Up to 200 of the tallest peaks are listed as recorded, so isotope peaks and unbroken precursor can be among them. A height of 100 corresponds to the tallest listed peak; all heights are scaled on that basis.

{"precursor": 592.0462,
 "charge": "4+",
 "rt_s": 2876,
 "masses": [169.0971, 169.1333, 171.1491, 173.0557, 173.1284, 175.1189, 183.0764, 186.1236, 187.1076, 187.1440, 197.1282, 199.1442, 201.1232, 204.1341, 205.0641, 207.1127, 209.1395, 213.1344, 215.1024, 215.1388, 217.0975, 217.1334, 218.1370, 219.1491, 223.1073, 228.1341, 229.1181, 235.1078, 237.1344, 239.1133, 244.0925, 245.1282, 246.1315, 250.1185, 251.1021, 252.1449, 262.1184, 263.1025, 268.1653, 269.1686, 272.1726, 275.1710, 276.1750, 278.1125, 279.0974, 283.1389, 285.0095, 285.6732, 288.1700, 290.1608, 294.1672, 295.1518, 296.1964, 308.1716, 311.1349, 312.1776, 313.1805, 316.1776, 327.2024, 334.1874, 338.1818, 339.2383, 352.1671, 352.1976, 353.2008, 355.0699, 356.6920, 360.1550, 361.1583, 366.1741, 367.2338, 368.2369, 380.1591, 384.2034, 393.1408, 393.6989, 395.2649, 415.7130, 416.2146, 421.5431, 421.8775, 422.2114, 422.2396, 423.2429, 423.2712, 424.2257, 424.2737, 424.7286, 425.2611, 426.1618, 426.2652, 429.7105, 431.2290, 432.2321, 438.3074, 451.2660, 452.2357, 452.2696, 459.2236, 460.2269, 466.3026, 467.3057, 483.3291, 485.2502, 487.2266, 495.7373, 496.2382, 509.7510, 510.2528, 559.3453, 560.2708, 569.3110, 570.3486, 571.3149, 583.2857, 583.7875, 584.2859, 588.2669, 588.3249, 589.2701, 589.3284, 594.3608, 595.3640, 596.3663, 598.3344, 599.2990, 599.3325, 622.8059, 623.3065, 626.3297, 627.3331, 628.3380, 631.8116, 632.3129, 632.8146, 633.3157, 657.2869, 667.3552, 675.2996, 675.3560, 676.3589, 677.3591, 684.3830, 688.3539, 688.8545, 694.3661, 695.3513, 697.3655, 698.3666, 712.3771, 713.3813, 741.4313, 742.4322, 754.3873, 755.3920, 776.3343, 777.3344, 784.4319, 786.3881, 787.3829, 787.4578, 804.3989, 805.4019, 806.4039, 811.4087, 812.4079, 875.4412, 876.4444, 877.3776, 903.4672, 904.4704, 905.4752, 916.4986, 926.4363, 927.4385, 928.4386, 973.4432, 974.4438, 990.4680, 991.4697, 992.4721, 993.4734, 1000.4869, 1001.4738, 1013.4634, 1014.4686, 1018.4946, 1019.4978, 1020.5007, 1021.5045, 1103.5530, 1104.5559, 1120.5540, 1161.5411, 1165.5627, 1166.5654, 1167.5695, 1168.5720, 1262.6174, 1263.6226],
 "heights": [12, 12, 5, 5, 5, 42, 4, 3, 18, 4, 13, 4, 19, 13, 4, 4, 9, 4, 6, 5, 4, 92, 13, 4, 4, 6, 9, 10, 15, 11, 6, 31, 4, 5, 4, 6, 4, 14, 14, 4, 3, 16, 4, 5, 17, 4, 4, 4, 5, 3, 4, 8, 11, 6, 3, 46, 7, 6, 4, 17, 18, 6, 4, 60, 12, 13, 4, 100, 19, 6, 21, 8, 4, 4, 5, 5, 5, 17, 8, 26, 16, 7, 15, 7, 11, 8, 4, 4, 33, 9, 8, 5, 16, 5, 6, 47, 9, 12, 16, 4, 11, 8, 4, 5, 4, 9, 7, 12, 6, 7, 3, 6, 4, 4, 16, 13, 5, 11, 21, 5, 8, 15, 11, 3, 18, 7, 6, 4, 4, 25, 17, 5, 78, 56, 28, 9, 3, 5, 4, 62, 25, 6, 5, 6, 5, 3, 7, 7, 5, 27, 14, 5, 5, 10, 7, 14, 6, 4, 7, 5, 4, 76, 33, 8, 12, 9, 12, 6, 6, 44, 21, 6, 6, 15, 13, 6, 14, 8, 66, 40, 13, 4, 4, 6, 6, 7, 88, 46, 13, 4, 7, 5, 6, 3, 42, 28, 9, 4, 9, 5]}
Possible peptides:
1) ITHVFNYDIPFDVESYIHR: firm, 99%
Precursor mass error: +0.8 ppm; Share of listed intensity explained: 75%; Protein match: ATP-dependent RNA helicase DeaD (deaD, B6ER63); Neutral mass: 2364.156 Da
What each peak is: 175.1189 y1, 187.1076 int DV-CO, 187.1440 a2, 197.1282 b2-H2O, 201.1232 int DI-CO, 209.1395 int HV-CO, 213.1344 y3^2+, 215.1024 int DV, 215.1388 b2, 217.1334 b4-H2O^2+, 223.1073 int SY-CO, 229.1181 int DI, 235.1078 int FD-CO, 237.1344 int HV, 239.1133 int TH, 245.1282 int PF, 246.1315 int PF isotope, 250.1185 int NY-CO, 251.1021 int SY, 262.1184 int FN, 263.1025 int FD, 278.1125 int NY, 279.0974 int YD, 294.1672 y2-H2O, 295.1518 y2-NH3, 312.1776 y2, 313.1805 y2 isotope, 334.1874 b3-H2O, 338.1818 y5^2+, 352.1976 b3, 353.2008 b3 isotope, 356.6920 b6^2+, 360.1550 int PFD, 361.1583 int PFD isotope, 384.2034 int HVF, 393.1408 int NYD, 393.6989 y6-H2O^2+, 421.5431 y10^3+, 421.8775 y10^3+ isotope, 422.2114 y10^3+ 2nd isotope, 423.2712 a4, 424.2737 a4 isotope, 425.2611 y3, 426.2652 y3 isotope, 429.7105 b7-NH3^2+, 451.2660 b4, 452.2357 y7^2+, 452.2696 b4 isotope, 459.2236 int PFDV, 460.2269 int PFDV isotope, 485.2502 int THVF, 487.2266 b8-NH3^2+, 495.7373 b8^2+, 496.2382 b8^2+ isotope, 509.7510 y8^2+, 510.2528 y8^2+ isotope, 583.2857 y9^2+, 583.7875 y9^2+ isotope, 584.2859 y9^2+ 2nd isotope, 588.2669 int PFDVE, 588.3249 y4, 589.2701 int PFDVE isotope, 589.3284 y4 isotope, 598.3344 b5, 599.3325 b5 isotope, 622.8059 y10-H2O^2+, 623.3065 y10-H2O^2+ isotope, 631.8116 y10^2+, 632.3129 y10^2+ isotope, 632.8146 y10^2+ 2nd isotope, 633.3157 y10^2+ 3rd isotope, 675.2996 int PFDVES, 675.3560 y5, 676.3589 y5 isotope, 677.3591 y5 2nd isotope, 684.3830 a6, 688.3539 y11^2+, 688.8545 y11^2+ isotope, 694.3661 b6-H2O, 695.3513 b6-NH3, 712.3771 b6, 713.3813 b6 isotope, 786.3881 y6-H2O, 804.3989 y6, 805.4019 y6 isotope, 806.4039 y6 2nd isotope, 875.4412 b7, 876.4444 b7 isotope, 903.4672 y7, 904.4704 y7 isotope, 905.4752 y7 2nd isotope, 973.4432 b8-NH3, 974.4438 b8-NH3 isotope, 990.4680 b8, 991.4697 b8 isotope, 992.4721 b8 2nd isotope, 993.4734 b8 3rd isotope, 1000.4869 y8-H2O, 1001.4738 y8-NH3, 1018.4946 y8, 1019.4978 y8 isotope, 1020.5007 y8 2nd isotope, 1021.5045 y8 3rd isotope, 1103.5530 b9, 1104.5559 b9 isotope, 1165.5627 y9, 1166.5654 y9 isotope, 1167.5695 y9 2nd isotope, 1168.5720 y9 3rd isotope, 1262.6174 y10, 1263.6226 y10 isotope

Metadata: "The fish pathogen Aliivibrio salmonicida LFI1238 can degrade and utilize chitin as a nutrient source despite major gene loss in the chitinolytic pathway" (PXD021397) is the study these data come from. Taxonomy: Aliivibrio salmonicida LFI1238. Conditions of this sample: strain: LFI1238; medium: minimal medium with 1% beta-chitin as sole carbon source; time: mid-exponential phase. The protease here was trypsin. MS instrument: Q Exactive | fragmentation: HCD.